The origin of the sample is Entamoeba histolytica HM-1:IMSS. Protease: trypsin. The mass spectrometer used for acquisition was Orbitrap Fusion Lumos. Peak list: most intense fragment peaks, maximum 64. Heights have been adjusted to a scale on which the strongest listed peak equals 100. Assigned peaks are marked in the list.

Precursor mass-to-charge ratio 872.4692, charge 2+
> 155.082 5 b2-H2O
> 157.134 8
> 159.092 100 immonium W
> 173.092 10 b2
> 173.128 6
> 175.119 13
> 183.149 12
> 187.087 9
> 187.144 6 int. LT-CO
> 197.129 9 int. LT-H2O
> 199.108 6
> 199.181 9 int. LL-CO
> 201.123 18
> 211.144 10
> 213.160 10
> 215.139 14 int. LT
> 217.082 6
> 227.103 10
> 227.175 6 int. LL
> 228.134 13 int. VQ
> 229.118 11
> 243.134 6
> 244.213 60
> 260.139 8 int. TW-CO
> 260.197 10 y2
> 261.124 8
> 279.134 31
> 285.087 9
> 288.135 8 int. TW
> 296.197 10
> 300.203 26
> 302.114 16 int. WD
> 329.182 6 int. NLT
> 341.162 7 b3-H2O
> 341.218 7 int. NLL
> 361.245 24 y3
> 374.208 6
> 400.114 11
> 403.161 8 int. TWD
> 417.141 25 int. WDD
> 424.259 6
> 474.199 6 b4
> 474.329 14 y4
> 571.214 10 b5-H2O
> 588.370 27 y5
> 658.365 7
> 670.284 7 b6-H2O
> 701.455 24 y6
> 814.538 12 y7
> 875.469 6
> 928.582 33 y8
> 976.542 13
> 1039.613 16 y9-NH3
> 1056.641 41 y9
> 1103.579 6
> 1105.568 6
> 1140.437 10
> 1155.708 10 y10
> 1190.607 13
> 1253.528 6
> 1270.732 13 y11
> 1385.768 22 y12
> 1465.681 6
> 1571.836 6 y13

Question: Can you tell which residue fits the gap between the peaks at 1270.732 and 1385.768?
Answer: The peaks are 115.036 apart, matching aspartate (D) with residue mass 115.027.

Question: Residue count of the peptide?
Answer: A total of 15 residues.

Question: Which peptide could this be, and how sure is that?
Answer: ATWDDVQNLLNLTIK
Reliability: 0.99